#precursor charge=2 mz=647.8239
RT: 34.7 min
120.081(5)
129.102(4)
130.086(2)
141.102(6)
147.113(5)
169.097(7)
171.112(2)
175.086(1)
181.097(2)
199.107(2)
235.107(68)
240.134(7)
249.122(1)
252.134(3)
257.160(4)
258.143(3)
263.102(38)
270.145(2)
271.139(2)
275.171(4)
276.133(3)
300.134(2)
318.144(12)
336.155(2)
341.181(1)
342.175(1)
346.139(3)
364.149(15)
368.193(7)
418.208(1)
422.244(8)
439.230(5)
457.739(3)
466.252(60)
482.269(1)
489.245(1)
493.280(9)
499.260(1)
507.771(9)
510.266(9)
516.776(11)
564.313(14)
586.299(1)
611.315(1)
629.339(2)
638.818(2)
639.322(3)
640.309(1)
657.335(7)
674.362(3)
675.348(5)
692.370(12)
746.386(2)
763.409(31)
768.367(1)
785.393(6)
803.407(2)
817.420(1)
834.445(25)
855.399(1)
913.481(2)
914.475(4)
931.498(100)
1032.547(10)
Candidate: FDTPQLTKGC[Carbamidomethyl]K - 0.75
Precursor neutral mass: 1293.633 Da
Annotation:
b8 931.498
a2 235.107
b8^2 466.252
b2 263.102
y7 834.445
b3 364.149
y9^2 516.776
y9 1032.547
y9-H2O^2 507.771
b7-H2O 785.393
y1 147.113
imm F 120.081
y1-H2O 129.102
b3-H2O 346.139
b8-NH3^2 457.739
p-NH3^2 639.322
internal TP-CO 171.112
internal TP 199.107
internal TP-H2O 181.097
b8-H2O 913.481
p-H2O^2 638.818
y1-NH3 130.086
a3 336.155
y7-NH3 817.420

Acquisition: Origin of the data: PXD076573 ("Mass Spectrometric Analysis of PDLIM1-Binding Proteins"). The origin of the sample is Homo sapiens. Sample conditions: strain: HTR8/SVneo; material: cell lysate; extract: immunoprecipitation (protein A/G beads), SDS-PAGE. Digestion of the proteins employed trypsin. Tandem mass spectra were obtained on LTQ Orbitrap Elite by means of HCD fragmentation.